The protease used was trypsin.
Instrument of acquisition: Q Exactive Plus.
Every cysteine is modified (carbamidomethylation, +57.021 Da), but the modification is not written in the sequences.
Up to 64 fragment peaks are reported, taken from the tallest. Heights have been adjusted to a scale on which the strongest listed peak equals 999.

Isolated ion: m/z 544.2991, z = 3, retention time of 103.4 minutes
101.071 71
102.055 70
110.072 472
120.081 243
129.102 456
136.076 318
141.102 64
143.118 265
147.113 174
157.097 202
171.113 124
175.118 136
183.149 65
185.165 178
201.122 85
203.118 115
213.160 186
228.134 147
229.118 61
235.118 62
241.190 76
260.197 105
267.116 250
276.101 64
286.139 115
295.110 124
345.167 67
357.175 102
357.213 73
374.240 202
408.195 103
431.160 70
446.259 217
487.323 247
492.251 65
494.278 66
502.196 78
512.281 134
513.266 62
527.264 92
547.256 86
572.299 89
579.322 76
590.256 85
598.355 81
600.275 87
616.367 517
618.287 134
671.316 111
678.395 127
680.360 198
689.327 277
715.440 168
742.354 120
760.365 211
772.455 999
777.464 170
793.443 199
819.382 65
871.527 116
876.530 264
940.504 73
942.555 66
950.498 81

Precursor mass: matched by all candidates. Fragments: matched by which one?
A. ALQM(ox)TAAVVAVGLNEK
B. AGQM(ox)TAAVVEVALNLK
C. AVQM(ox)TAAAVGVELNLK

C
Totals of matched b and y ions: 1 for A, 4 for B and 14 for C.

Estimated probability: 0.99
Annotated peaks:
- 772.455: y7+
- 616.367: y5+
- 129.102: y1-H2O+
- 689.327: b7+
- 143.118: a2+
- 487.323: y4+
- 760.365: b8+
- 374.240: y3+
- 157.097: VG internal
- 147.113: y1+
- 715.440: y6+
- 228.134: VQ internal
- 618.287: b6+
- 171.113: b2+
- 742.354: b8-H2O+
- 871.527: y8+
- 286.139: GVE internal
- 671.316: b7-H2O+
- 260.197: y2+
- 357.175: ELN internal
- 600.275: b6-H2O+
- 547.256: b5+
- 201.122: VE-CO internal
- 598.355: y5-H2O+
- 357.213: y3-NH3+
- 101.071: immonium Q
- 102.055: immonium E
- 942.555: y9+
- 276.101: QM(ox) internal
- 229.118: VE internal